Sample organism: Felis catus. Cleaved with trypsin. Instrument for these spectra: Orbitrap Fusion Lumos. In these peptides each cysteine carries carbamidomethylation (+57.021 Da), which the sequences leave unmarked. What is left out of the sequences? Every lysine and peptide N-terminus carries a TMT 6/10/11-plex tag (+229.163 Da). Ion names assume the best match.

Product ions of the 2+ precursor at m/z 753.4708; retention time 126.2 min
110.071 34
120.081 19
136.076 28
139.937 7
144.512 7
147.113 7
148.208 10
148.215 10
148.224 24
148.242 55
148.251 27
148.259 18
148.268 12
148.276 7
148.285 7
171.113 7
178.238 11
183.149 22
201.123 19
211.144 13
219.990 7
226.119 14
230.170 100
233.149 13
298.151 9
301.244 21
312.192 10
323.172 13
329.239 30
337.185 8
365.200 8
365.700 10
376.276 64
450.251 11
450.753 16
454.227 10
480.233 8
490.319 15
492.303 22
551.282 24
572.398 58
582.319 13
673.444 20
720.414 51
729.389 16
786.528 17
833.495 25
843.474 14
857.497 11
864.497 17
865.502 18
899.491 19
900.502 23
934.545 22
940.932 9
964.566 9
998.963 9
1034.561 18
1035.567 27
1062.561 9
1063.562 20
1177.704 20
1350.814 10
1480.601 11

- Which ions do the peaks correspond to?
  376.28 [y1 +K], 572.40 [y3 +PV], 673.44 [y4 +T], 786.53 [y5 +L], 1177.70 [y8 +YLD], 329.24 [b1 +V], 492.30 [b2 +Y], 720.41 [b4 +LD], 833.50 [b5 +L], 934.55 [b6 +T], 301.24 [a1], 312.19 [LTP internal], 136.08 [Imm-Y], 230.17 [cleaved tag]

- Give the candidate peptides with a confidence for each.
  VYLDLTPVK [0.99]

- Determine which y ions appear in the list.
  y1, y3, y4, y5 and y8.

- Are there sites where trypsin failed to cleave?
  Zero.